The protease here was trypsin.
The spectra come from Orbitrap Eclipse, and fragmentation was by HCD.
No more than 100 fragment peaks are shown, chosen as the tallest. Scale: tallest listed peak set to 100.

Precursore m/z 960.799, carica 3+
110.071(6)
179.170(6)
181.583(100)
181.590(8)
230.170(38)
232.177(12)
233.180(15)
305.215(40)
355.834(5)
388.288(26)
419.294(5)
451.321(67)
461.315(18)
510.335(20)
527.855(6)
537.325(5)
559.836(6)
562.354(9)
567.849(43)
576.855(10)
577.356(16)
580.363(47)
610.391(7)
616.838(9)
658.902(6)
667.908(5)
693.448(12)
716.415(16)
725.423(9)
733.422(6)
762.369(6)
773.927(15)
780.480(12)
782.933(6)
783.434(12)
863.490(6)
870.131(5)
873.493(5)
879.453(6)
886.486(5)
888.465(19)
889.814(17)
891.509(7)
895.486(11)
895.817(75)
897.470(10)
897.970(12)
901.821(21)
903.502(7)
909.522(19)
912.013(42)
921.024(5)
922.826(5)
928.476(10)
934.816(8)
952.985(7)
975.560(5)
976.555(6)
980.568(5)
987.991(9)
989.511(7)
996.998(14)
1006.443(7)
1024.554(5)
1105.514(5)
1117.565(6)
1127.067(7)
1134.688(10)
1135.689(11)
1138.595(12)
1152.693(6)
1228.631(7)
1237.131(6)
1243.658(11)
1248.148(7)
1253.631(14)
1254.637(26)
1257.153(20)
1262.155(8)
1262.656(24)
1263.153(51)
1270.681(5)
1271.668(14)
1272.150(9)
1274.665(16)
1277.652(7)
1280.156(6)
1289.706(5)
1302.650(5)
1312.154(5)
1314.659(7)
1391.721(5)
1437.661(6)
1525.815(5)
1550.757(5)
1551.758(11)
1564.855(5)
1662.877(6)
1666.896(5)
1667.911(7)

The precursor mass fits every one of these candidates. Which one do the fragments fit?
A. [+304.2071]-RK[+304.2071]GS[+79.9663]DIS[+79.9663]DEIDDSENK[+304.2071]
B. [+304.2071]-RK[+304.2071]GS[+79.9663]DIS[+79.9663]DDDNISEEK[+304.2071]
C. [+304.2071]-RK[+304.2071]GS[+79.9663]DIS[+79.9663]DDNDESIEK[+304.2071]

[+304.2071]-RK[+304.2071]GS[+79.9663]DIS[+79.9663]DDNDESIEK[+304.2071], labeled C.

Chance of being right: 0.85
Alternatives: [+304.2071]-RK[+304.2071]GS[+79.9663]DISDDNDES[+79.9663]IEK[+304.2071] - 0.10
Peak labels under the best match: 451.321 [y1] | 580.363 [y2] | 567.849 [b5-98(2+)] | 305.215 [cleaved tag] | 510.335 [b4-98(2+)] | 909.522 [y5] | 461.315 [b1] | 1253.631 [y8] | 780.480 [y4] | 693.448 [y3] | 1138.595 [y7] | 1135.689 [b5-98 iso1] | 1134.688 [b5-98] | 562.354 [y2-18] | 616.838 [b5(2+)] | 891.509 [y5-18] | 1437.661 [y10-98] | 1024.554 [y6] | 1550.757 [y11-98]